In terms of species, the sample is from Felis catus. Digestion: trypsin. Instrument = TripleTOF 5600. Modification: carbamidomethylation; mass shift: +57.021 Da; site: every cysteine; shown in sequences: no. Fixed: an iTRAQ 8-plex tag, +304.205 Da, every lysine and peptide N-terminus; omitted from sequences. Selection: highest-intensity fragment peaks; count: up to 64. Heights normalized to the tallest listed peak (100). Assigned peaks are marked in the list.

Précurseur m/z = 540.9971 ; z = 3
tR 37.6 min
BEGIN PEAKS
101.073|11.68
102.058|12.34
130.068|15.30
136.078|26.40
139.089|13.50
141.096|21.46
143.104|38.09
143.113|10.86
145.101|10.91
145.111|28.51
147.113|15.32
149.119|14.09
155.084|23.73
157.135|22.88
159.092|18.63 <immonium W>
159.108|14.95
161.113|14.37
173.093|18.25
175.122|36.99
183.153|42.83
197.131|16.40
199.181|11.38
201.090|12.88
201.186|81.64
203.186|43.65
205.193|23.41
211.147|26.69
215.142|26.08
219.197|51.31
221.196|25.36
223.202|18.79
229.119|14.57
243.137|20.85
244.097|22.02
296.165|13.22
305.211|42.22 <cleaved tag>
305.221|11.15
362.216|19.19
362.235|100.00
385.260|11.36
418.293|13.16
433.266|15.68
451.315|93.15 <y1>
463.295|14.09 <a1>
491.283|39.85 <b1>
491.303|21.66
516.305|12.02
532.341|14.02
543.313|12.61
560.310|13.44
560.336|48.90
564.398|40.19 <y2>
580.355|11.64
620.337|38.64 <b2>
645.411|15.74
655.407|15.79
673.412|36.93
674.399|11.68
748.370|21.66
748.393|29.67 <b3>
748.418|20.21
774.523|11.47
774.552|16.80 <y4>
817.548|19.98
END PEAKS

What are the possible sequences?
WEQVPLIK
Match confidence: 99%

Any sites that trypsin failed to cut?
No missed sites.

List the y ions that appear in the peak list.
y1, y2 and y4.

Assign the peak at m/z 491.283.
The peak at m/z 491.283 is b1: the first residue (W), charge 1+.

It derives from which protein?
dTMP kinase (DTYMK, A0ABI7X2R1), residues 77 to 84.